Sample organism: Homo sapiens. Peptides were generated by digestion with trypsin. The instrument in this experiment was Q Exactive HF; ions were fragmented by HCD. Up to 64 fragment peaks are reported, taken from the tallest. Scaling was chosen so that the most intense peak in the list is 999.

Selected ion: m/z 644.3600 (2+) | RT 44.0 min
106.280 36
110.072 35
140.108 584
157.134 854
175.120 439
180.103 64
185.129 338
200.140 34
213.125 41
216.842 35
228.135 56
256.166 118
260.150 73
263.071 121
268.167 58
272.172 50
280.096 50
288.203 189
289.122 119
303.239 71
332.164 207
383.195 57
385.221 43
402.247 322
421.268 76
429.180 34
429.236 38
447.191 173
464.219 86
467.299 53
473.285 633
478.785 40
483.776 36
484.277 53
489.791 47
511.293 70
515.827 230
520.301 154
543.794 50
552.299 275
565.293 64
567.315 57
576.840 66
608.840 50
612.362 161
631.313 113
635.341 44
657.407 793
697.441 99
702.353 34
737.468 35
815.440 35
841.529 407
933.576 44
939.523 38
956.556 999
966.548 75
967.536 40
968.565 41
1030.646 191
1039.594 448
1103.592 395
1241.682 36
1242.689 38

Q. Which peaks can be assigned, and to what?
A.
| m/z | ion |
|---|---|
| 175.120 | y_1+ +R |
| 288.203 | y_2+ +I |
| 402.247 | y_3+ +N |
| 473.285 | y_4+ +A |
| 657.407 | y_5+ +K[Propionyl] |
| 841.529 | y_6+ +K[Propionyl] |
| 421.268 | y_6++ |
| 956.556 | y_7+ +D |
| 478.785 | y_7++ |
| 1103.592 | y_8+ +M[Oxidation] |
| 552.299 | y_8++ |
| 608.840 | y_9++ +I |
| 185.129 | b_2+ +AI |
| 332.164 | b_3+ +M[Oxidation] |
| 447.191 | b_4+ +D |
| 631.313 | b_5+ +K[Propionyl] |
| 815.440 | b_6+ +K[Propionyl] |
| 385.221 | y_3-NH3+ |
| 939.523 | y_7-NH3+ |
| 1039.594 | y_8-CH4SO+ |
| 520.301 | y_8-CH4SO++ |
| 576.840 | y_9-CH4SO++ |
| 268.167 | b_3-CH4SO+ |
| 383.195 | b_4-CH4SO+ |
| 429.180 | b_4-H2O+ |
| 567.315 | b_5-CH4SO+ |
| 157.134 | a_2+ |
| 612.362 | precursor-CH4SO++ |
| 200.140 | internal NI-CO |
| 228.135 | internal NI |
| 256.166 | internal K[Propionyl]A |
| 263.071 | internal M[Oxidation]D |
| 484.277 | internal DK[Propionyl]K[Propionyl] |

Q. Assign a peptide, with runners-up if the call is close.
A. AIM[Oxidation]DK[Propionyl]K[Propionyl]ANIR, 90%

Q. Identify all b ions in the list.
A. b2, b3, b4, b5 and b6.

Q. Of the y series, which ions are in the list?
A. y1, y2, y3, y4, y5, y6, y7, y8 and y9.

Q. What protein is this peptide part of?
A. Elongation factor 2 (EEF2, P13639), residues 11 to 20.